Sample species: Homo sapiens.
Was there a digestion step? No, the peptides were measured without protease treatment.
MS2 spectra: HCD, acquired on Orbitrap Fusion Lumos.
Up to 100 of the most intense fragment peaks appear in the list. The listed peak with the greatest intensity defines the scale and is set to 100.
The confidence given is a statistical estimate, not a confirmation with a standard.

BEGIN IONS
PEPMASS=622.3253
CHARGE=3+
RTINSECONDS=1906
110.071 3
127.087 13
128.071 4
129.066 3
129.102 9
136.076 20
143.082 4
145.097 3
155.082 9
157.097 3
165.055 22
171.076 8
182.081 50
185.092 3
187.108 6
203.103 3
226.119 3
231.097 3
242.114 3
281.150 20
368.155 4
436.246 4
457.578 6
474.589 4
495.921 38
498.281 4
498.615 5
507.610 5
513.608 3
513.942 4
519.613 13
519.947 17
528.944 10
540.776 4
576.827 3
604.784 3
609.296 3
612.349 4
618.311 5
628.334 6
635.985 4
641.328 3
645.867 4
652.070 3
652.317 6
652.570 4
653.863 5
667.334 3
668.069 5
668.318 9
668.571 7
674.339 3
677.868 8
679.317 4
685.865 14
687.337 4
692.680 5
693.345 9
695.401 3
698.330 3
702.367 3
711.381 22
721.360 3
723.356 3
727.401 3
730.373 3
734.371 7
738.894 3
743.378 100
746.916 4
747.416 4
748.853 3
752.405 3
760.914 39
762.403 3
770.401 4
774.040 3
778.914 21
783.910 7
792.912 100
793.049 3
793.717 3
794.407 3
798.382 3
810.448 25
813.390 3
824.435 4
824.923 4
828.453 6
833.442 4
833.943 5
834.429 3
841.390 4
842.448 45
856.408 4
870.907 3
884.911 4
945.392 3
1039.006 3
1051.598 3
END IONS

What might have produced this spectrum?
TEHAKRKTVTAM[+15.9949]DVVY
Conf.: 99%

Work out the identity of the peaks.
743.378 b13++; 792.912 b14++; 182.081 y1+; 842.448 b15++; 136.076 Y immonium; 281.150 y2+; 685.865 b12++; 783.910 b14-H2O++; 734.371 b13-H2O++; 833.943 b15-H2O++ M+1; 612.349 b11++; 368.155 b3+; 833.442 b15-H2O++; 110.071 H immonium; 231.097 b2+; 1051.598 b9+; 203.103 a2+; 641.328 y11-NH3++; 576.827 b10++

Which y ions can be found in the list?
y1 and y2.

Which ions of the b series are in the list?
b2, b3, b9, b10, b11, b12, b13, b14 and b15.

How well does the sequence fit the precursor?
From the calculated m/z, 622.3244, an error of +1.5 ppm follows.